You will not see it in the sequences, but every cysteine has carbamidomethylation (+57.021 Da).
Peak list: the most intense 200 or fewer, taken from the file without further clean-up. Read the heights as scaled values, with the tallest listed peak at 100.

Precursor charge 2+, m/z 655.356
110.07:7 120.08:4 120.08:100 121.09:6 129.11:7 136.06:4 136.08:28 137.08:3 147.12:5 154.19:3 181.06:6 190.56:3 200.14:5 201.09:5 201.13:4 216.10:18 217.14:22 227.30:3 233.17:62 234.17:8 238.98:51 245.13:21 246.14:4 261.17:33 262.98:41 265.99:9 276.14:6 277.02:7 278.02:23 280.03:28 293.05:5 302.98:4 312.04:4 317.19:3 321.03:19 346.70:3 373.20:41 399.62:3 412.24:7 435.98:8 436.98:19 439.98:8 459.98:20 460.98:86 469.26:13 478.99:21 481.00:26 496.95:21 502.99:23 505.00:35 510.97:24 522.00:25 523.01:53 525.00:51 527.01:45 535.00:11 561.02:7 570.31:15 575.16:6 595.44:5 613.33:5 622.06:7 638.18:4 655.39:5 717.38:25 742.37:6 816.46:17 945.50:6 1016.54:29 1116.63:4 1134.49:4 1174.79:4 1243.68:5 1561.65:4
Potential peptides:
#1 LMVLKMDNAFK [0.80]
Neutral mass: 1308.697 Da
What each peak is: 120.08 [imm. F], 121.09 [imm. F isotope], 217.14 [a2], 245.13 [b2], 246.14 [b2 isotope], 945.50 [b8], 1016.54 [b9]

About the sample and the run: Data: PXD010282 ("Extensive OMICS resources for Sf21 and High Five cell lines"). The study covers Spodoptera frugiperda and Trichoplusia ni. Experimental condition: strain: Sf21; material: cells; extract: tryptic peptides, high pH reversed-phase prefractionated; method: MaxQuant Andromeda peak list, HCD FTMS. The protease used was trypsin. These are deconvoluted peaks, so an ion of higher charge, the precursor included, can appear at its 1+ m/z.